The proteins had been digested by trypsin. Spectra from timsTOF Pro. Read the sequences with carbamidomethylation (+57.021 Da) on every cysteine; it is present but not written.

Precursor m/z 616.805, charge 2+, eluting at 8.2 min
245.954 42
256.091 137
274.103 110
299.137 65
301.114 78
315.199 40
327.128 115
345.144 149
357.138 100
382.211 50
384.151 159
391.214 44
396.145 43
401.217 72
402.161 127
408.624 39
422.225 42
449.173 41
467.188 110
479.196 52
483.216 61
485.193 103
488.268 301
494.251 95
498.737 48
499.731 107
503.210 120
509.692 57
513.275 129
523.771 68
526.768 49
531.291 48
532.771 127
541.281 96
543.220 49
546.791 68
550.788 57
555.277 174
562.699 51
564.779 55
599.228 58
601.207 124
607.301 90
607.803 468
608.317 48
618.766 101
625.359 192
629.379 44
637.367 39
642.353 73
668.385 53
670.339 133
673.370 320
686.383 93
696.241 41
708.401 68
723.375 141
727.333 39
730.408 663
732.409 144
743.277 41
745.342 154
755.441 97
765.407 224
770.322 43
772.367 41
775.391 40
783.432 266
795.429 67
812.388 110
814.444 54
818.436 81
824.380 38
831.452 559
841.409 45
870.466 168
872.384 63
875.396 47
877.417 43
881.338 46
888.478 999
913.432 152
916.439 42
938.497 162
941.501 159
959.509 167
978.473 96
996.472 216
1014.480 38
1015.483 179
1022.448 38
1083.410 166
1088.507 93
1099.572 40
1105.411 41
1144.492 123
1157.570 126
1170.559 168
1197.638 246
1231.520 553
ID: GDTAGTGGKPATLS
Confidence: 0.99
Modifications: none
Chemical formula: C50H85N15O21
Calculated monoisotopic mass: 1231.6044 Da
Matched intensity: 45%
Backbone bonds with an ion: 8 of 13
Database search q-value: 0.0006
Measured neutral mass: 1231.595 Da
Specificity: one end was not made by the enzyme
Order not fixed by the main ion series: G1-T3, G7-K9, L13-S14
Labelled peaks: 256.091 -> b3-H2O+ | 274.103 -> b3+ | 327.128 -> b4-H2O+ | 345.144 -> b4+ | 384.151 -> b5-H2O+ | 391.214 -> y4+ | 402.161 -> b5+ | 485.193 -> b6-H2O+ | 488.268 -> y5+ | 498.737 -> b12-H2O++ | 503.210 -> b6+ | 555.277 -> b13-H2O++ | 599.228 -> b8-H2O+ | 607.803 -> p-H2O++ | 727.333 -> b9-H2O+ | 730.408 -> y8+ | 745.342 -> b9+ | 824.380 -> b10-H2O+ | 831.452 -> y9+ | 870.466 -> y10-H2O+ | 888.478 -> y10+ | 913.432 -> b11+ | 941.501 -> y11-H2O+ | 959.509 -> y11+ | 996.472 -> b12-H2O+ | 1014.480 -> b12+ | 1157.570 -> y13-H2O+